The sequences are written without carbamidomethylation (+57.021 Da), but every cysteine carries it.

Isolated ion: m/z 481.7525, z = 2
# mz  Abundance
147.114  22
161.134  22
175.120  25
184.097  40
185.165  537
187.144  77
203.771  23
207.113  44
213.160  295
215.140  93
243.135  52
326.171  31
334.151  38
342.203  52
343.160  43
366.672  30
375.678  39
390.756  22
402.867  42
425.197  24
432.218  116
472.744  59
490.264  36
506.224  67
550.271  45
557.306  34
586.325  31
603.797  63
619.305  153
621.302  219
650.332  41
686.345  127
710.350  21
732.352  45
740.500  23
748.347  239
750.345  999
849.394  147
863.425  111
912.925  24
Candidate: VIEAM(+15.99)K(+100.02)R
How sure: very strong
Modified residues: oxidation on M5 and succinylation on K6
Theoretical neutral mass: 961.4903 Da
Intensity explained: 68%
From protein: Heat shock protein 78, mitochondrial (HSP78, P33416)
Protein positions: 681-687
Order not shown by the fragments: M5-K6
Peak assignments: 175.120 -> y1, 185.165 -> a2, 213.160 -> b2, 215.140 -> internal IE-CO, 243.135 -> internal IE, 342.203 -> b3, 366.672 -> y5-H2O^2, 375.678 -> y5^2, 432.218 -> y6^2, 472.744 -> p-H2O^2, 550.271 -> y3, 557.306 -> y4-CH4SO, 621.302 -> y4, 686.345 -> y5-CH4SO, 750.345 -> y5, 863.425 -> y6

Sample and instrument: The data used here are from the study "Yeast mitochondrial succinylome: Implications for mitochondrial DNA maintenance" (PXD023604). The sample was prepared from Saccharomyces cerevisiae. The sample: material: mitochondria (mitoplasts); genotype: wild type; extract: anti-succinyllysine enrichment. Protein digestion was performed with trypsin. Peptides were fragmented with HCD and the spectra were recorded on LTQ Orbitrap Elite.